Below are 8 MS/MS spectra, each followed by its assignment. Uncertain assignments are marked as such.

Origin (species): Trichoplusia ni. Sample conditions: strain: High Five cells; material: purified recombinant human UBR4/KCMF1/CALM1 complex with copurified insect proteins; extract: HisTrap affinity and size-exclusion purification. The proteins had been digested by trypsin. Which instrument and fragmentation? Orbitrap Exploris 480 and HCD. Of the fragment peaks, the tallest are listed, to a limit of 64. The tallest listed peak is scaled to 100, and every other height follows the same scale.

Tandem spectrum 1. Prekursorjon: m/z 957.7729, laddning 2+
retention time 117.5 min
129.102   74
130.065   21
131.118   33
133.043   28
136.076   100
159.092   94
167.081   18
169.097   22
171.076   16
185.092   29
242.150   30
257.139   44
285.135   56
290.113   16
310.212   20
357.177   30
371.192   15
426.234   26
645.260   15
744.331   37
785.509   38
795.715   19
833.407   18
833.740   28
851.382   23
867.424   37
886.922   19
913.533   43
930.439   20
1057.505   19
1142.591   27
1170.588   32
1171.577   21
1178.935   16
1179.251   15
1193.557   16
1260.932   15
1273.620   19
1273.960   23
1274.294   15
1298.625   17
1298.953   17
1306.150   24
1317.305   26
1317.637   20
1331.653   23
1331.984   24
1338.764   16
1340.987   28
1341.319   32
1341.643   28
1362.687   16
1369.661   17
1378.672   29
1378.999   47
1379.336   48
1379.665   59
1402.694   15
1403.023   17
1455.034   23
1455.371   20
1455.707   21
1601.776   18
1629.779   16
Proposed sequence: unknown

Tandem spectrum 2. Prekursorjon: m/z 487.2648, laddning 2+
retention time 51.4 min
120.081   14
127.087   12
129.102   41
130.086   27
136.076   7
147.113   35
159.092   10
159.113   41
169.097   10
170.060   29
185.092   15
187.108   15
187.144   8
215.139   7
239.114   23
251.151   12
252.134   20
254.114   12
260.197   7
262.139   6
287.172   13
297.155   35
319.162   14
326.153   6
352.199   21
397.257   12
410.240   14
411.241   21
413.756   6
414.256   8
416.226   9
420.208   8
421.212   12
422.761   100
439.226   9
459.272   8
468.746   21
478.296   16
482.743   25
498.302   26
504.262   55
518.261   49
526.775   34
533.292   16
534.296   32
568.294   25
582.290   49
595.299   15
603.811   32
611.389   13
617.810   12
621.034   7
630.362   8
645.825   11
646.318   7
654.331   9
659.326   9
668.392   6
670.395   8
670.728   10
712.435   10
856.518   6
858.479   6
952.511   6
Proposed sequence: no confident match

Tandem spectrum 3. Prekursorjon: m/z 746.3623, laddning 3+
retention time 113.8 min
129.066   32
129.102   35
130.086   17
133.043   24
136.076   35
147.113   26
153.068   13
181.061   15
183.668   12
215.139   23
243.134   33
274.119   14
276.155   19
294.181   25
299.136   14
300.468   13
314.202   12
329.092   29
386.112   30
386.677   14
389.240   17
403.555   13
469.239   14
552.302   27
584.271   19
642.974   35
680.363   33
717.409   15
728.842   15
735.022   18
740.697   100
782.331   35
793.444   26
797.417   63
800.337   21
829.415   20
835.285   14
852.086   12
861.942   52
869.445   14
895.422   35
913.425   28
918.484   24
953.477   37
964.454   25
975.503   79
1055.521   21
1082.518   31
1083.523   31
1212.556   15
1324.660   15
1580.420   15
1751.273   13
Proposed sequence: unassigned

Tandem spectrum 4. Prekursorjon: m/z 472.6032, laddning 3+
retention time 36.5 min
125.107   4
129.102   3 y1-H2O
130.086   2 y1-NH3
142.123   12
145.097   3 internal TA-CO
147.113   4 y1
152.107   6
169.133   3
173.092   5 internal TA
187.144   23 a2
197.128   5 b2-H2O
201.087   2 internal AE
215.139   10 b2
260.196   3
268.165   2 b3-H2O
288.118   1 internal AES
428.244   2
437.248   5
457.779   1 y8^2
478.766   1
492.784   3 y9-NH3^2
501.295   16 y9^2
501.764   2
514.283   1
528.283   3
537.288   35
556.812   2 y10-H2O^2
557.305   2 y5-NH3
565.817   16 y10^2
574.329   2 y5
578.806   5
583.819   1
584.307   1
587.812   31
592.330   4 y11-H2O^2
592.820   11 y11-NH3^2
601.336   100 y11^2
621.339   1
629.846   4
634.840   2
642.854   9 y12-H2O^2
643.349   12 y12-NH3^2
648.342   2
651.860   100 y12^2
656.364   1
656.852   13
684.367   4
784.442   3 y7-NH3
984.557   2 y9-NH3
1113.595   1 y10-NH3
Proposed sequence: LTAESLARARAEK (99%)
Modified residues: none; Calculated monoisotopic mass: 1414.7892 Da; Intensity explained: 71%; Cleavages seen: 7 of 12; Protein: Kinesin-like protein KIF20B isoform X1 (LOC113499871, A0A7E5W7P1); Species: Trichoplusia ni; Order taken from the database: L6-R8, A9-E12

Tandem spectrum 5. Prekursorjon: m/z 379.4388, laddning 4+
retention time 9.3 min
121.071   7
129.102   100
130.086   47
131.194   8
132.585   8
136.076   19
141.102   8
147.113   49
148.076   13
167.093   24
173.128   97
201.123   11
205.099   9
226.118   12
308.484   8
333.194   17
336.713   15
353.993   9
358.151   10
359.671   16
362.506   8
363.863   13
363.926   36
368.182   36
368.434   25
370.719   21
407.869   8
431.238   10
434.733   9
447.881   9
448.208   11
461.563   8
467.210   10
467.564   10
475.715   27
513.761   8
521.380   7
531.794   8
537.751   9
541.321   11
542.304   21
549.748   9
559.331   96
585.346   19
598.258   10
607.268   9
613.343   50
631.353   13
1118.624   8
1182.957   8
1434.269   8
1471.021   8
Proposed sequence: none found

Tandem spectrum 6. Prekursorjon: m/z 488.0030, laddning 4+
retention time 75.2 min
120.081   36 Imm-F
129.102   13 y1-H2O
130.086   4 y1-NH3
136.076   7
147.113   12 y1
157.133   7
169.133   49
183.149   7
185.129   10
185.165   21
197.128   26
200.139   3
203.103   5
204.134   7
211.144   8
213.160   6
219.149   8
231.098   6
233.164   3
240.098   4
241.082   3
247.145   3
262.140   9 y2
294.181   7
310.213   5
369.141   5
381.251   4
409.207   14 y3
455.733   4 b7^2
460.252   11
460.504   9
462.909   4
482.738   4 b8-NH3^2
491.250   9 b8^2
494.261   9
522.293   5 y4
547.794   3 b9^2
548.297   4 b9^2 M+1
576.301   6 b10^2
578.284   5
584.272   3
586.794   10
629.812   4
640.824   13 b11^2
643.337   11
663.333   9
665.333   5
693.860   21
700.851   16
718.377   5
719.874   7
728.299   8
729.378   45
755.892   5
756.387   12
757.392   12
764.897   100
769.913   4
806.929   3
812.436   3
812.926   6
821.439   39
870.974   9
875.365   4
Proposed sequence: KLMDRHEALGEFIFDK (99%)
Modified residues: none; Calculated monoisotopic mass: 1947.9877 Da; Intensity explained: 19%; Cleavages seen: 9 of 15; Protein: Ferritin heavy chain (Fer1HCH, A0A7E5WTY7); Species: Trichoplusia ni; Order taken from the database: K1-E7

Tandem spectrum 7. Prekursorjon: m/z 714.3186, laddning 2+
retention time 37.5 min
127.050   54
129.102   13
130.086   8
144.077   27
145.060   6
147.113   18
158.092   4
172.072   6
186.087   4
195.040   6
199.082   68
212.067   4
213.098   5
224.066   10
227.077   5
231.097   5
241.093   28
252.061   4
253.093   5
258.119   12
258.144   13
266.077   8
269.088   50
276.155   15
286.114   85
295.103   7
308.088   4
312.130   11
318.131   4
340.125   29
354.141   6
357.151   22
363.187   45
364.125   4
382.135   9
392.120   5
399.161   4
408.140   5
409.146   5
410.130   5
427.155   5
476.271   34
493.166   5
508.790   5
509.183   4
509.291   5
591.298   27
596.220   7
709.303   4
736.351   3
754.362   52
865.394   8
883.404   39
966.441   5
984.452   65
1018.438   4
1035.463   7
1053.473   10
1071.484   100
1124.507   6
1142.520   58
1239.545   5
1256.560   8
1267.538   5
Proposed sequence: unknown

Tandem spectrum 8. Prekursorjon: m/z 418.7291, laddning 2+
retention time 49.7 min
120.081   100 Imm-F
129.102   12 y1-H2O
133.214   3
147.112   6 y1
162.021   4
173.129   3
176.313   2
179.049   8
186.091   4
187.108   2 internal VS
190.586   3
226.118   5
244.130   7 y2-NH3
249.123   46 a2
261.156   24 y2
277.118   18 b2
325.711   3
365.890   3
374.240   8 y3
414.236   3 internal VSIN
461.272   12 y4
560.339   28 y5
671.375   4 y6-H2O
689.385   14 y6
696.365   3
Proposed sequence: FEVSINK (98%)
Modified residues: none; Calculated monoisotopic mass: 835.4440 Da; Intensity explained: 87%; Cleavages seen: 6 of 6; Protein: Gem-associated protein 5-like (LOC113507272, A0A7E5WYK4); Species: Trichoplusia ni; Order taken from the database: none